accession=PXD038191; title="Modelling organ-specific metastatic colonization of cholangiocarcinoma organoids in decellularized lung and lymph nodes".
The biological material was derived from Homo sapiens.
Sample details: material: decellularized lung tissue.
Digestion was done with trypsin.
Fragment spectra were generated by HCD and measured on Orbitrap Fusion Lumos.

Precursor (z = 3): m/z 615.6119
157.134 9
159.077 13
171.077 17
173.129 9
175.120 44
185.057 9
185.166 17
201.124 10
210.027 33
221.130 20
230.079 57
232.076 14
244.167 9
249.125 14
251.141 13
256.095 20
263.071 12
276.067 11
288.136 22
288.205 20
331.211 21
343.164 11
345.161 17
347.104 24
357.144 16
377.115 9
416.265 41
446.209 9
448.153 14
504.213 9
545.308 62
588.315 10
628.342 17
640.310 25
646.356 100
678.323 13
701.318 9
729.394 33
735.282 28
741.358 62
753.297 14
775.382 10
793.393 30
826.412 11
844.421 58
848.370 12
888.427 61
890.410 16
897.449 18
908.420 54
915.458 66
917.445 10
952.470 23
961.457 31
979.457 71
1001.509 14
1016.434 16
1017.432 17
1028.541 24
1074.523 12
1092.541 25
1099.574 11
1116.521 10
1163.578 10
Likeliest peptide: GTFTDC[Carbamidomethyl]ALAN[Deamidated]M[Oxidation]TEQIR (high)
Mods: carbamidomethylation on C6, deamidation on N10 and oxidation on M11
Chemical formula: C75H121N21O29S2
Calculated mass: 1843.8081 Da
Precursor error: +3.2 ppm
Share of listed intensity explained: 61%
Cleavages seen: 11 of 15
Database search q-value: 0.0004
From protein: Collagen alpha-2(VI) chain (COL6A2, P12110)
Location: 131-146
Stretches of unproven order: G1-T2, F3-C6
Peak labels:
157.134 9 ?
159.077 13 b2
171.077 17 ?
173.129 9 ?
175.120 44 y1
185.057 9 ?
185.166 17 ?
201.124 10 ?
210.027 33 ?
221.130 20 internal TF-CO
230.079 57 ?
232.076 14 internal C[Carbamidomethyl]A
244.167 9 ?
249.125 14 internal TF
251.141 13 ?
256.095 20 ?
263.071 12 internal N[Deamidated]M[Oxidation]
276.067 11 internal DC[Carbamidomethyl]
288.136 22 b3-H2O
288.205 20 y2
331.211 21 ?
343.164 11 ?
345.161 17 internal C[Carbamidomethyl]AL
347.104 24 internal DC[Carbamidomethyl]A
357.144 16 ?
377.115 9 internal TDC[Carbamidomethyl]
416.265 41 y3
446.209 9 ?
448.153 14 internal TDC[Carbamidomethyl]A
504.213 9 b5-H2O
545.308 62 y4
588.315 10 ?
628.342 17 y5-H2O
640.310 25 ?
646.356 100 y5
678.323 13 ?
701.318 9 ?
729.394 33 y6-CH4SO
735.282 28 b7-H2O
741.358 62 ?
753.297 14 b7
775.382 10 y6-H2O
793.393 30 y6
826.412 11 ?
844.421 58 y7-CH4SO
848.370 12 b8-H2O
888.427 61 ?
890.410 16 y7-H2O
897.449 18 ?
908.420 54 y7
915.458 66 y8-CH4SO
917.445 10 ?
952.470 23 ?
961.457 31 ?
979.457 71 y8
1001.509 14 ?
1016.434 16 ?
1017.432 17 ?
1028.541 24 y9-CH4SO
1074.523 12 y9-H2O
1092.541 25 y9
1099.574 11 y10-CH4SO
1116.521 10 ?
1163.578 10 y10